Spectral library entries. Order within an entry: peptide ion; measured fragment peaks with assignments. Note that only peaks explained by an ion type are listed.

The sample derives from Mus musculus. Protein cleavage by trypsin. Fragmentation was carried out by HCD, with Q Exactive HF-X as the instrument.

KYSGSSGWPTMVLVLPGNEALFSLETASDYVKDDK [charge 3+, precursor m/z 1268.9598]
262.14 10 y2
269.12 8 internal PGN
377.16 10 y3
398.17 19 internal PGNE
429.22 8 internal PTMV
469.20 16 internal PGNEA
505.26 18 y4
542.30 11 internal PTMVL
582.29 21 internal PGNEAL
582.76 13 b11-H2O^2
591.77 13 b11^2
604.33 8 y5
632.30 7 b12-H2O^2
688.84 8 b13-H2O^2
697.84 26 b13^2
747.37 10 b14^2
767.39 17 y6
809.39 8 y14^2
825.39 12 a8
853.38 50 b8
882.41 7 y7
969.45 24 y8
1040.49 20 y9
1051.48 10 b10
1091.02 7 y20-H2O^2
1091.51 11 y20-NH3^2
1100.03 62 y20^2
1141.54 31 y10
1156.57 23 y21^2
1182.53 22 b11
1252.58 8 y11-H2O
1253.60 9 a12
1270.58 35 y11
1281.60 43 b12
1383.67 21 y12
1394.68 36 b13
1470.69 44 y13
1493.75 59 b14
1606.83 100 b15
1617.76 46 y14
1730.84 20 y15
1801.90 15 y16
2101.98 8 y19
2181.01 8 y20-H2O
Reliability: 99%

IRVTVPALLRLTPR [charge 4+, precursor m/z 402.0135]
112.09 2 R-NH3 immonium
141.10 8 internal PA-CO
158.09 1 y1-NH3
169.10 9 internal PA
173.13 3 internal VT-CO
175.12 5 y1
201.12 1 internal VT
226.65 5 b4-H2O^2
235.66 4 b4^2
253.17 10 b2-NH3
255.14 4 y2-NH3
270.19 7 b2
272.17 3 y2
282.18 3 internal PAL
321.70 1 y5^2
341.27 2 a3
346.23 27 y9^3
352.23 1 b3-NH3
369.26 4 b3
373.22 2 y3
378.25 4 y6^2
426.28 9 y7-NH3^2
434.79 21 y7^2
442.31 8 a4
452.30 18 b4-H2O
461.80 1 y8-NH3^2
470.31 92 b4
486.30 4 y4
509.83 2 y9-H2O^2
510.32 7 y9-NH3^2
518.83 100 y9^2
541.38 18 a5
551.37 2 b5-H2O
569.38 17 b5
625.38 3 y5-NH3
738.46 5 y6-NH3
851.55 4 y7-NH3
922.58 4 y8-NH3
Reliability: 99%

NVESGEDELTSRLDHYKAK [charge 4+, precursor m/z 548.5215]
186.12 100 a2
201.12 10 y2-NH3
214.12 21 b2
218.15 11 y2
346.24 8 y3
509.30 9 y4
559.31 10 y9^2
601.32 9 y10-NH3^2
609.83 38 y10^2
646.36 17 y5
666.38 37 y11^2
721.88 11 y12-H2O^2
730.89 23 y12^2
779.40 10 y13-H2O^2
779.90 11 y13-NH3^2
788.41 52 y13^2
852.93 12 y14^2
881.44 29 y15^2
924.96 12 y16^2
Reliability: 99%